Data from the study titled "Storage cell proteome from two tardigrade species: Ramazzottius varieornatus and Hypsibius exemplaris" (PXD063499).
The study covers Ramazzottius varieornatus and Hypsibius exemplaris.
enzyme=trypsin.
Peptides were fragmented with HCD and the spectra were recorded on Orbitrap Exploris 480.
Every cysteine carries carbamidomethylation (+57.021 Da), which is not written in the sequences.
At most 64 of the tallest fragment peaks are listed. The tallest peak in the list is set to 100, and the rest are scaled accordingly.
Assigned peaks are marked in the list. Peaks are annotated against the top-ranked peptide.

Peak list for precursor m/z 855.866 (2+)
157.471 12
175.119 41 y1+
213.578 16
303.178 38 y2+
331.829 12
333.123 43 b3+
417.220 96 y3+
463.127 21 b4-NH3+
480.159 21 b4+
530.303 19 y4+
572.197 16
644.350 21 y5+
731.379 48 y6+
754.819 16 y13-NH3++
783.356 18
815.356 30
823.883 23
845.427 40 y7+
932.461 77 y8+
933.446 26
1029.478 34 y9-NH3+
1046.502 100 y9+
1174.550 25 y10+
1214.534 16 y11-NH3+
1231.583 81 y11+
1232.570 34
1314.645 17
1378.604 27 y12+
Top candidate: ANM[+15.9949]M[+15.9949]GQNSNSNINQR
P(correct): 99%
Share of listed intensity explained: 79% | Bonds covered: 12 of 14 | Organism: Ramazzottius varieornatus | Observed mass: 1709.717 Da